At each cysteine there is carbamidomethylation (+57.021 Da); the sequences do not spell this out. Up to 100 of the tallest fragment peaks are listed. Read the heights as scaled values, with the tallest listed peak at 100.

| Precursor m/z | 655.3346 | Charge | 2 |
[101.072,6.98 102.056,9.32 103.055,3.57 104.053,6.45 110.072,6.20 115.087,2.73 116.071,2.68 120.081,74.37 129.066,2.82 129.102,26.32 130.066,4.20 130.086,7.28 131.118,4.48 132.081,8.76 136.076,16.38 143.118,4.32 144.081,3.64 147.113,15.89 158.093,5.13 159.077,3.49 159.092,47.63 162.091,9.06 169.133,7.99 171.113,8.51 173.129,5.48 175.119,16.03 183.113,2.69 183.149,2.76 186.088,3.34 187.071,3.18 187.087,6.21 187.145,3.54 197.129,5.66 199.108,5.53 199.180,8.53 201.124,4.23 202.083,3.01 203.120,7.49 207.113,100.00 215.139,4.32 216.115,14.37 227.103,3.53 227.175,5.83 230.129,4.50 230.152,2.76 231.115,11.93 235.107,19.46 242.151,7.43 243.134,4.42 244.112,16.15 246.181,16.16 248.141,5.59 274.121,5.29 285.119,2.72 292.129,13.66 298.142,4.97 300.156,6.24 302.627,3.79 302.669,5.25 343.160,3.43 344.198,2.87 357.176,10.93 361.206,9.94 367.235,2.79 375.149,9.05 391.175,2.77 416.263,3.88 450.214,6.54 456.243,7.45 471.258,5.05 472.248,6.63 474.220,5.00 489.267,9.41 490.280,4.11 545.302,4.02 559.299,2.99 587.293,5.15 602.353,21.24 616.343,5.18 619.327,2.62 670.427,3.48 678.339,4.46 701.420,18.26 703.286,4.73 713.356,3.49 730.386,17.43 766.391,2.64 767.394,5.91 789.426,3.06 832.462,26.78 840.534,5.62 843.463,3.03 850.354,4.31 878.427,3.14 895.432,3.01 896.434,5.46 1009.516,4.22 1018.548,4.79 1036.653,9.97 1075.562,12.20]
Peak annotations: 147.113 = y1 +K; 246.181 = y2 +V; 361.206 = y3 +D; 489.267 = y4 +Q; 602.353 = y5 +L; 701.420 = y6 +V; 832.462 = y7 +M; 1018.548 = y8 +W; 1075.562 = y9 +G; 235.107 = b2 +SF; 292.129 = b3 +G; 129.102 = y1-H2O; 130.086 = y1-NH3; 471.258 = y4-H2O; 274.121 = b3-H2O; 207.113 = a2; 203.120 = int(MV-CO); 231.115 = int(MV); 242.151 = int(LQ); 343.160 = int(QDV); 344.198 = int(MVL); 357.176 = int(LQD); 375.149 = int(GWM); 391.175 = int(FGW); 456.243 = int(VLQD); 474.220 = int(GWMV); 101.072 = imm. Q; 104.053 = imm. M; 120.081 = imm. F; 159.092 = imm. W
ID: SFGWMVLQDVK
Reliability: near certain
Monoisotopic mass: 1308.6536 Da | Precursor error: +0.8 ppm | Matched intensity: 57% | Backbone bonds with an ion: 9 of 10 | From protein: Hydroxymethylglutaryl-CoA synthase (EmuJ_000283100, A0A068XUR4) | Residues: 264-274 | Species: Echinococcus multilocularis | Neutral mass: 1308.655 Da | Residues whose order the peaks leave open: S1-F2
Looks chimeric with: LGELEFEALMR [z=2] - 171.113 = b2; 175.119 = y1; 300.156 = b3; 490.280 = y4; 619.327 = y5; 766.391 = y6; 895.432 = y7

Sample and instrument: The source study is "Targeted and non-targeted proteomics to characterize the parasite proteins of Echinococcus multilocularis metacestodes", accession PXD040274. The sample was prepared from Echinococcus multilocularis. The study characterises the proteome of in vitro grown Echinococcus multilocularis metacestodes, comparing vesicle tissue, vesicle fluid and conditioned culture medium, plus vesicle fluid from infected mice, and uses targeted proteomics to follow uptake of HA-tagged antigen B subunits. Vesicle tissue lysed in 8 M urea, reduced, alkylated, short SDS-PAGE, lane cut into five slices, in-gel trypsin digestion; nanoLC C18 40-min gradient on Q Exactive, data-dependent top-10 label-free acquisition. Conditions of this sample: material: metacestode vesicle tissue; method: nanoLC C18, Q Exactive, data-dependent label-free. enzyme=trypsin. Peptides were fragmented with HCD.